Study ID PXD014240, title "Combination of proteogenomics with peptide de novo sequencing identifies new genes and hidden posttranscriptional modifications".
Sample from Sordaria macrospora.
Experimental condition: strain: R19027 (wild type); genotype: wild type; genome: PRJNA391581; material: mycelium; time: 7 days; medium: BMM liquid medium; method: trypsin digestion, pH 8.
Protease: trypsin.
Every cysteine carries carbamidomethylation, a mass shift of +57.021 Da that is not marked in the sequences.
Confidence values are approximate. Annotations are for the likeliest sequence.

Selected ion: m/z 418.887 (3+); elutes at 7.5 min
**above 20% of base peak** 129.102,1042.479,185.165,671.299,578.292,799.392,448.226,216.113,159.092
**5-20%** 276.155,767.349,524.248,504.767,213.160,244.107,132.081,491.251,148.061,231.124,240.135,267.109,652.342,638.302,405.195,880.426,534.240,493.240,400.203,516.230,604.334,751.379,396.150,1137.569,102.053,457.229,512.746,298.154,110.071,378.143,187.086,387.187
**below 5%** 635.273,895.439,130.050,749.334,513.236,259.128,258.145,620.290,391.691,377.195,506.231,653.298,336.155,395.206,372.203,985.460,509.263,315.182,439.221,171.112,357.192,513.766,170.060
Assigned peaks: [(148.061, "y1"), (276.155, "y2"), (405.195, "y3"), (534.240, "y4"), (671.299, "y5"), (336.155, "y5 2+"), (799.392, "y6"), (400.203, "y6 2+"), (985.460, "y7"), (493.240, "y7 2+"), (578.292, "y9 2+"), (213.160, "b2"), (130.050, "y1-H2O"), (258.145, "y2-H2O"), (259.128, "y2-NH3"), (387.187, "y3-H2O"), (516.230, "y4-H2O"), (653.298, "y5-H2O"), (391.691, "y6-NH3 2+"), (512.746, "y8-H2O 2+"), (513.236, "y8-NH3 2+"), (1137.569, "y9-H2O"), (185.165, "a2"), (171.112, "internal LG"), (216.113, "internal GW-CO"), (244.107, "internal GW"), (267.109, "internal HE"), (315.182, "internal WK"), (357.192, "internal LGW"), (372.203, "internal GWK"), (377.195, "internal KHE-H2O"), (378.143, "internal HEE-H2O"), (395.206, "internal KHE"), (396.150, "internal HEE"), (509.263, "internal GWKH"), (524.248, "internal KHEE"), (102.053, "E immonium"), (110.071, "H immonium"), (159.092, "W immonium")]
ID: VLGWKHEEKE
Reliability: almost certain
Modified residues: none
Theoretical neutral mass: 1253.6404 Da
Intensity explained: 54%
Measured neutral mass: 1253.639 Da
Order not fixed by the main ion series: none